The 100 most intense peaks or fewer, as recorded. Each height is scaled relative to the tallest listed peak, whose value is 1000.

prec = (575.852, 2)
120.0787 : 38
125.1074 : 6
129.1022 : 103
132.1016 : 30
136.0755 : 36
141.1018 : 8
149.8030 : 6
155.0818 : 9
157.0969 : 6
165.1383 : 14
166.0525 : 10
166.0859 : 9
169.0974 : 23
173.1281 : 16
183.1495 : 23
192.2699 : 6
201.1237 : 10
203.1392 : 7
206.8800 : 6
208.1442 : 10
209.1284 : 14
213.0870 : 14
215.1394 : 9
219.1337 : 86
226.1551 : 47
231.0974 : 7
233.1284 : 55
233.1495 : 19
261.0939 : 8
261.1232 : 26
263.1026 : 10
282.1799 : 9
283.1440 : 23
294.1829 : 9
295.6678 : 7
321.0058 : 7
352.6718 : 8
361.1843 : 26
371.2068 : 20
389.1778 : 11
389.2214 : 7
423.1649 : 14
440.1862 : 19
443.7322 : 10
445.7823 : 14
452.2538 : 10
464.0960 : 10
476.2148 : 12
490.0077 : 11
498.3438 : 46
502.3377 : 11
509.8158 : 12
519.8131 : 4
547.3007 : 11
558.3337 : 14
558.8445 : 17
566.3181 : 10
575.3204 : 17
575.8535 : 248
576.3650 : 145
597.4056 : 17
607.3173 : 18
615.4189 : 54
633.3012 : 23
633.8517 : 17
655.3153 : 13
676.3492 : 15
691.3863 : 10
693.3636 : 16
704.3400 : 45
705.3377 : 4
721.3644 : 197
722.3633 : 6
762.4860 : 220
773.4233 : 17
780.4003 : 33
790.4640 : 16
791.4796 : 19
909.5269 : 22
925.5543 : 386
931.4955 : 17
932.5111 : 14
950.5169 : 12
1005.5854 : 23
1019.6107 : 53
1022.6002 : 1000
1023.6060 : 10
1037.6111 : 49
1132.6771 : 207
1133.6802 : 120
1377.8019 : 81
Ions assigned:
y1 +L	132.1016
y2 +T	233.1495
y4 +RL	502.3377
y5 +L	615.4189
y6 +F	762.4860
y7 +Y	925.5543
y8 +P	1022.6002
b2 +KP	226.1551
b3 +Y	389.2214
b8	1019.6107
y2-18	215.1394
y5-18	597.4056
y8-17	1005.5854
b2-18	208.1442
b2-17	209.1284
b3-18	371.2068
prec^2	575.8535
internal-PY-28	233.1284
internal-PY	261.1232
internal-PYFLRL	790.4640
Imm-F	120.0787
Imm-Y	136.0755
y8 M+1	1023.6060
Possible sequences:
1. KPYFLRLTL, 99%
Formula: C57H91N13O12
Share of listed intensity explained: 56%
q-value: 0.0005
Protein: Protein SHQ1 homolog (SHQ1, Q6PI26)
Location: 43-51
Protein's organism: Homo sapiens
Measured neutral mass: 1149.689 Da

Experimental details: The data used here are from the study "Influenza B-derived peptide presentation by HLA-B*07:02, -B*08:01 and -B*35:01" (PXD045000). Taxon: Homo sapiens. Conditions of this sample: strain: C1R.B*07:02; material: B-lymphoblastoid cells; genotype: transfected with HLA-B*07:02; treatment: uninfected; extract: HLA class I peptides immunopurified with W6/32 antibody; fraction: pool 5. Digestion enzyme: none used. Measurements were performed with Q Exactive as the instrument.